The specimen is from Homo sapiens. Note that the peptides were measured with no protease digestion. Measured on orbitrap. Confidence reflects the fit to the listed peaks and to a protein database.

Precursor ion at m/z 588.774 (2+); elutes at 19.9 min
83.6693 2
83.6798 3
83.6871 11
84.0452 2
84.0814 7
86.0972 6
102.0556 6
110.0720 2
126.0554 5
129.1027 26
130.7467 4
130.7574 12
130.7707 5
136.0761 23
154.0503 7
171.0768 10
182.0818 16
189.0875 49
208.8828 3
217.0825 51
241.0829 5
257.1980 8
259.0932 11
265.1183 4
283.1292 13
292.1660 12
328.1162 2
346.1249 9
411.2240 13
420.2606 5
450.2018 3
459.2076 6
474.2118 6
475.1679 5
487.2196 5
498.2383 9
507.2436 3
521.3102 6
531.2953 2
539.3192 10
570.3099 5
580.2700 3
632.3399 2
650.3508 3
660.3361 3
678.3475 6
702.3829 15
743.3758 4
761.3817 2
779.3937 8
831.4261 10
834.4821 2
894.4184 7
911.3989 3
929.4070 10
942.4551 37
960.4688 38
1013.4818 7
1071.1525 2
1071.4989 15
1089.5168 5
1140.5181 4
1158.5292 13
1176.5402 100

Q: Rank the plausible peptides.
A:
1) SEEEYKKTY (prob. 99%)

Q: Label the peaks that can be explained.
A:
| m/z | ion |
|---|---|
| 84.0452 | Imm-E-H2O |
| 84.0814 | Imm-K-NH3 |
| 102.0556 | Imm-E |
| 136.0761 | Imm-Y |
| 182.0818 | y1 |
| 189.0875 | a2 |
| 217.0825 | b2 |
| 241.0829 | internal EE-H2O |
| 257.1980 | internal KK |
| 259.0932 | internal EE |
| 265.1183 | y2-H2O |
| 283.1292 | y2 |
| 292.1660 | internal YK |
| 328.1162 | b3-H2O |
| 346.1249 | b3 |
| 411.2240 | y3 |
| 420.2606 | internal YKK |
| 475.1679 | b4 |
| 498.2383 | b8 2+ |
| 521.3102 | y4-H2O |
| 539.3192 | y4 |
| 702.3829 | y5 |
| 831.4261 | y6 |
| 894.4184 | b7 |
| 942.4551 | y7-H2O |
| 960.4688 | y7 |
| 1071.4989 | y8-H2O |
| 1089.5168 | y8 |
| 1176.5402 | precursor |

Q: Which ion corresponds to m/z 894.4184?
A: m/z 894.4184 corresponds to b7, i.e. the first 7 residues (SEEEYKK), charge 1+.

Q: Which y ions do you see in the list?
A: y1, y2, y3, y4, y5, y6, y7 and y8.